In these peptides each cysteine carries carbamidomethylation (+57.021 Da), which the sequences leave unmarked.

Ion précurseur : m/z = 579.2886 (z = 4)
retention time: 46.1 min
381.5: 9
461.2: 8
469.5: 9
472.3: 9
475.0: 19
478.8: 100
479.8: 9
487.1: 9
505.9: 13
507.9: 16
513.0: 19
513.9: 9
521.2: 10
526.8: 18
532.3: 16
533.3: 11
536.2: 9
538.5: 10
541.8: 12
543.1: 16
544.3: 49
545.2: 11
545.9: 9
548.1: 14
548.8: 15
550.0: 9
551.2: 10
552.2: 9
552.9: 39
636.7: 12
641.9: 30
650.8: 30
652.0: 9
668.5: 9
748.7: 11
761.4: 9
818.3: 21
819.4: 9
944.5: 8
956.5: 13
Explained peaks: 532.3 (y4) | 761.4 (y7 +GGD) | 818.3 (y8 +G) | 507.9 (y10 2+ +PV) | 551.2 (y11 2+ +S) | 956.5 (b8) | 478.8 (b8 2+) | 650.8 (b11 2+ +CPS) | 641.9 (b11-H2O 2+) | 819.4 (y8 13C)
Ranked matches:
- R(+10)R(+10)EDQGPPCPSPVGGGDPLHR(+10): 65%
- anything else: 35%

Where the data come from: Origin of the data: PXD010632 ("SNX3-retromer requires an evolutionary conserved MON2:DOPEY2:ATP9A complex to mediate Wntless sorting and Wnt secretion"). Species of origin: Homo sapiens. Recorded for this sample: strain: RPE-1; material: cell lysate; extract: GFP nanotrap immunoprecipitation; silac channels: GFP (light), GFP-SNX3 (medium), GFP-SNX12 (heavy). Digest: trypsin. Fragment spectra were generated by CID and measured on LTQ Orbitrap Velos. Low-resolution MS/MS; allow 0.5 m/z on fragment masses.